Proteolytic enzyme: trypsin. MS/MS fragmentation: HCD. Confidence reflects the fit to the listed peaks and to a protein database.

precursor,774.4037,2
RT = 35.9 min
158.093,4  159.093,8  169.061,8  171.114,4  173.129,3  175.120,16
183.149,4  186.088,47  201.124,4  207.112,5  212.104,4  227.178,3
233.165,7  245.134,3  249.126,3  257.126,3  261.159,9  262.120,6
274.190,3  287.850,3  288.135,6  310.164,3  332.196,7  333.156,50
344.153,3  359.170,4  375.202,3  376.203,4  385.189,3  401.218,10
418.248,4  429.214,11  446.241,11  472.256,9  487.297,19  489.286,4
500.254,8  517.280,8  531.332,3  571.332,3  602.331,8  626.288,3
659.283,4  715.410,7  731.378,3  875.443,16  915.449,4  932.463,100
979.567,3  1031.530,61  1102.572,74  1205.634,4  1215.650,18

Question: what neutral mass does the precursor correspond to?
1546.793 Da, i.e. (m/z − 1.00728) × 2.

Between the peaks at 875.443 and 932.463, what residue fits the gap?
The step is 57.020; glycine (G) has residue mass 57.021 and matches it.

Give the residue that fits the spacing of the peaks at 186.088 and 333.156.
The peaks are 147.068 apart, matching phenylalanine (F) with residue mass 147.068.

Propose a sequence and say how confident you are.
ANFLAVGC[Carbamidomethyl]LDNVVR (very strong)

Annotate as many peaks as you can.
158.093 (a2), 169.061 (b2-NH3), 171.114 (internal AV), 175.120 (y1), 186.088 (b2), 233.165 (internal FL-CO), 261.159 (internal FL), 262.120 (internal NF), 274.190 (y2), 332.196 (internal FLA), 333.156 (b3), 375.202 (internal NFL), 418.248 (a4), 429.214 (b4-NH3), 446.241 (b4), 487.297 (y4), 489.286 (a5), 500.254 (b5-NH3), 517.280 (b5), 602.331 (y5), 715.410 (y6), 875.443 (y7), 915.449 (y8-NH3), 932.463 (y8), 1031.530 (y9), 1102.572 (y10), 1215.650 (y11)

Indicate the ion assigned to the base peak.
The peak at m/z 932.463 belongs to y8, i.e. the last 8 residues (GCLDNVVR), charge 1+.

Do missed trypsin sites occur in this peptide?
It has none.

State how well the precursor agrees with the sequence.
The calculated m/z comes out at 774.4036, for an error of +0.2 ppm.